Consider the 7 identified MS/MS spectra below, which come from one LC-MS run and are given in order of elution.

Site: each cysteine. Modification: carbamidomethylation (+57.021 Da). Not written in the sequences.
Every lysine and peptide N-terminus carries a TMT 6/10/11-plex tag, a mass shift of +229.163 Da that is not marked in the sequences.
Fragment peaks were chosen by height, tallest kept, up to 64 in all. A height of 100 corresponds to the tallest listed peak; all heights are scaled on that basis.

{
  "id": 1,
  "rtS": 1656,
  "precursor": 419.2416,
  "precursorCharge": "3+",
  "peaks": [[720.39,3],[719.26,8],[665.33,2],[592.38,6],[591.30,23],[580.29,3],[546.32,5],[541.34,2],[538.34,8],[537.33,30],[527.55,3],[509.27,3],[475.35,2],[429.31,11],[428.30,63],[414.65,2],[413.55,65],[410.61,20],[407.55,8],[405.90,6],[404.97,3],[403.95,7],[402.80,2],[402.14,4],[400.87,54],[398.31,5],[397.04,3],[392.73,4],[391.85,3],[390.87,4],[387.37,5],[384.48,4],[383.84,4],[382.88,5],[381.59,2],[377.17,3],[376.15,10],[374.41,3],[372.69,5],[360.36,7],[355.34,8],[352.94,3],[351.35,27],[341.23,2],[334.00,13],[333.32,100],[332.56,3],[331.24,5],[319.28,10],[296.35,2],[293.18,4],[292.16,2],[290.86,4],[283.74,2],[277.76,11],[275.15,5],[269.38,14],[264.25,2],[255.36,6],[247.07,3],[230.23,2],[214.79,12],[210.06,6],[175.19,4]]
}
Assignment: GIHQYPGVR (good, 95%)
Precursor mass error: -0.5 ppm
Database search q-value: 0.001
Protein's organism: Homo sapiens
Stretches of unproven order: G1-H3, G7-V8
Peak labels: 175.19 = y1, 214.79 = y4++, 269.38 = b3++, 331.24 = y3, 333.32 = b4++, 413.55 = prec-H2O+++, 428.30 = y4, 429.31 = y4 13C, 537.33 = b3, 538.34 = b3 13C, 591.30 = y5, 592.38 = y5 13C, 665.33 = b4

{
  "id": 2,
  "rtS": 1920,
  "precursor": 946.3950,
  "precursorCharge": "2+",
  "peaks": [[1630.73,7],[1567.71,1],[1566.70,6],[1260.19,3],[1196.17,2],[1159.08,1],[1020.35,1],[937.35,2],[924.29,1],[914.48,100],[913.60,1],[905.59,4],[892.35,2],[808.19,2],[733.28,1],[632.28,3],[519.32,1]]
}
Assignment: CECEM[+15.9949]GFTPASDSR (good, 90%)
Precursor mass error: +0.3 ppm
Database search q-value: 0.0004
Protein's organism: Homo sapiens
Stretches of unproven order: C1-E4, M5-T8, P9-D12, S13-R14
Peak labels: 632.28 = y6, 808.19 = b4, 1260.19 = b8, 1630.73 = b12

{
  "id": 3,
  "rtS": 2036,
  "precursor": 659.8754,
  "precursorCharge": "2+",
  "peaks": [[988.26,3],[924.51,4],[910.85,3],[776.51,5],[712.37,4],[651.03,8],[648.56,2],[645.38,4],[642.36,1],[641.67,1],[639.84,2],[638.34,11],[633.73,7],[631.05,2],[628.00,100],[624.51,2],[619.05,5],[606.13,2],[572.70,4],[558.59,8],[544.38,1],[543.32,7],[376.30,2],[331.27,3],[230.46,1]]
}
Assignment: TPDGM[+15.9949]PVK (good, 90%)
Precursor mass error: -0.4 ppm
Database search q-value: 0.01
Protein's organism: Homo sapiens
Stretches of unproven order: P2-D3, G4-V7
Peak labels: 331.27 = b1, 376.30 = y1, 543.32 = b3, 544.38 = b3 13C, 651.03 = prec-H2O++, 776.51 = y5

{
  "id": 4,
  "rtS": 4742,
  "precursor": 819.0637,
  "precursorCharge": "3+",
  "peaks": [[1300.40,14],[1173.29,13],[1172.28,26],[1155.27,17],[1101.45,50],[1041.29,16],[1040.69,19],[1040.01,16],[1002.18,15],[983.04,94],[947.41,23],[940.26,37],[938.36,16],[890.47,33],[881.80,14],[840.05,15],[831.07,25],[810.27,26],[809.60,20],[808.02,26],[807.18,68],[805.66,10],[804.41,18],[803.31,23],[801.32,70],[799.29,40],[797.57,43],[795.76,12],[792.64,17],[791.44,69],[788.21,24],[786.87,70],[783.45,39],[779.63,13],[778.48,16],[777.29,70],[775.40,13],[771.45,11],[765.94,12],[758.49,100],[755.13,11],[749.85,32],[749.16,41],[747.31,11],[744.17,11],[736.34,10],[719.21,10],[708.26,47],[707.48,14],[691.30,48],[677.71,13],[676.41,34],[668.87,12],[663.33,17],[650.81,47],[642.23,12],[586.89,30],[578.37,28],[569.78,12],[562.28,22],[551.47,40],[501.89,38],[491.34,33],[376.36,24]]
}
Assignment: HDDFEEVAQNTYTNADK (firm, 99%)
Precursor mass error: -0.5 ppm
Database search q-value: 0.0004
Protein's organism: Homo sapiens
Stretches of unproven order: H1-F4
Peak labels: 376.36 = y1, 491.34 = y2, 501.89 = b6++, 551.47 = b7++, 562.28 = y3, 578.37 = y8++, 586.89 = b8++, 650.81 = b9++, 676.41 = y4, 677.71 = y10++, 708.26 = b10++, 744.17 = b4, 758.49 = b11++, 777.29 = y5, 778.48 = y5 13C, 840.05 = b12++, 890.47 = b13++, 938.36 = b14-H2O++, 940.26 = y6, 947.41 = b14++, 983.04 = b15++, 1002.18 = b6, 1040.69 = b16++, 1041.29 = y7, 1101.45 = b7, 1172.28 = b8, 1173.29 = b8 13C, 1300.40 = b9

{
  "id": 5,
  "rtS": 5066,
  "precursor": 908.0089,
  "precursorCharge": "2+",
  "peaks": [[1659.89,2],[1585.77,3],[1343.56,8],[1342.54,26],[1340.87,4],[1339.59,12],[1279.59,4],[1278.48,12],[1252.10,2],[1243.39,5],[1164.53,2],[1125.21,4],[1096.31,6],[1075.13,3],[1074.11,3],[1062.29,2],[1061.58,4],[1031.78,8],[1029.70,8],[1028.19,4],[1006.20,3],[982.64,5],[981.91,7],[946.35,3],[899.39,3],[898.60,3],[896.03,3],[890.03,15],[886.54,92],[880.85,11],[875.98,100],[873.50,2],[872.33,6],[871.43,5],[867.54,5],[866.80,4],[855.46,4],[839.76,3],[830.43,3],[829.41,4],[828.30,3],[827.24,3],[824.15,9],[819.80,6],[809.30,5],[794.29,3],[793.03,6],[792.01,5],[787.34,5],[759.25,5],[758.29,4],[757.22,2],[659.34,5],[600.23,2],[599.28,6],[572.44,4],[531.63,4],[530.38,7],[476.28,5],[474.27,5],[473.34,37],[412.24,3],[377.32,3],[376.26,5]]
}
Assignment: M[+15.9949]VPGEENQLVPK (good, 90%)
Precursor mass error: +1.0 ppm
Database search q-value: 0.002
Protein's organism: Homo sapiens
Stretches of unproven order: M1-V2, P3-E5, E6-L9
Peak labels: 376.26 = y1, 473.34 = y2, 474.27 = y2 13C, 476.28 = b2, 572.44 = y3, 759.25 = b5, 1243.39 = b9, 1339.59 = y10, 1342.54 = b10, 1343.56 = b10 13C

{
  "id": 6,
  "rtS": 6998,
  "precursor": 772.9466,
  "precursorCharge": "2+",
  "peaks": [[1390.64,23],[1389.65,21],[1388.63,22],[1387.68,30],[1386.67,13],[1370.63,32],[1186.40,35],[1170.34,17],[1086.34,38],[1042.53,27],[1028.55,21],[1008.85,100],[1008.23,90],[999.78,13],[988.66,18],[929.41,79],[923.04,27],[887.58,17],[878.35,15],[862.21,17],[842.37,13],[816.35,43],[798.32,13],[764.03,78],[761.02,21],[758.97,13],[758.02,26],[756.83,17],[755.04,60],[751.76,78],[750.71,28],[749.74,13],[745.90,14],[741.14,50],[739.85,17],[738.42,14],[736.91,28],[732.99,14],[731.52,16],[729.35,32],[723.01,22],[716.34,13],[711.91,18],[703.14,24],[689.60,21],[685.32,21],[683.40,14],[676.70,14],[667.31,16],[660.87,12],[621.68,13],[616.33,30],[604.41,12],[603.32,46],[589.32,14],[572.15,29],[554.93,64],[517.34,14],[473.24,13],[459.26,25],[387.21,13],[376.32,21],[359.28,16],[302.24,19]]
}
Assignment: EGTVSLILQAER (firm, 99%)
Precursor mass error: +0.9 ppm
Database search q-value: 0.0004
Protein's organism: Homo sapiens
Stretches of unproven order: G2-T3, Q9-E11
Peak labels: 616.33 = y5 or b4, 685.32 = b5-H2O, 703.14 = b5, 729.35 = y6, 764.03 = prec-H2O++, 798.32 = b6-H2O, 816.35 = b6, 842.37 = y7, 929.41 = y8, 1028.55 = y9, 1042.53 = b8, 1186.40 = y11, 1370.63 = b11

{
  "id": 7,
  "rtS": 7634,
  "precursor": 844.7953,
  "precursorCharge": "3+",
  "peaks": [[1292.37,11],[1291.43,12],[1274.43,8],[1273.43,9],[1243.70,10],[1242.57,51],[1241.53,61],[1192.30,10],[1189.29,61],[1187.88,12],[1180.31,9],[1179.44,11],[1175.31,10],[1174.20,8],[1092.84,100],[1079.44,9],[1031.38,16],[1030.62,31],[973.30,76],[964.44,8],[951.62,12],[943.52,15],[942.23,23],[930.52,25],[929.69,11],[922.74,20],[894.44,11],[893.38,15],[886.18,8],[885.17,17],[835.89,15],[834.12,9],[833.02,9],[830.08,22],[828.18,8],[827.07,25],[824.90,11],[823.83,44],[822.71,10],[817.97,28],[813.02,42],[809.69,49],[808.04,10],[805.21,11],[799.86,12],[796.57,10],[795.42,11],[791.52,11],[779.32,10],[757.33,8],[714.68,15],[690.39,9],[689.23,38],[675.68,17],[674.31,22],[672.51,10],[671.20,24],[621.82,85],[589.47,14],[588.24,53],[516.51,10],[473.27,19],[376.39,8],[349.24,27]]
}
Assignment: AGDDTPVGYSVPIKPLDSSR (firm, 99%)
Precursor mass error: +0.1 ppm
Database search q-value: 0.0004
Protein's organism: Homo sapiens
Stretches of unproven order: A1-D3, P6-V7, P12-I13, P15-D17
Peak labels: 349.24 = y3, 473.27 = b3, 516.51 = y7++, 588.24 = b4, 671.20 = b5-H2O or y10++, 674.31 = y6, 689.23 = b5, 690.39 = b5 13C, 714.68 = y11++, 885.17 = b7, 886.18 = b7 13C, 922.74 = y15++, 942.23 = b8, 973.30 = y16++, 1030.62 = y17++, 1092.84 = b17++, 1179.44 = b19++, 1192.30 = b10, 1241.53 = y9, 1242.57 = y9 13C, 1291.43 = b11, 1292.37 = b11 13C

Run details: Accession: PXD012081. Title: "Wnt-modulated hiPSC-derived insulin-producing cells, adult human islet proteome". The sample was taken from Homo sapiens. Experimental condition: run type: fraction series; material: hiPSC-derived pancreatic endocrine cells and adult pancreatic islets (mixed in TMT pool); extract: basic pH reversed-phase peptide fraction. Peptides were produced with trypsin as the protease. How were the spectra acquired? On Orbitrap Fusion, using CID. MS2 resolution: low (0.5 m/z tolerance).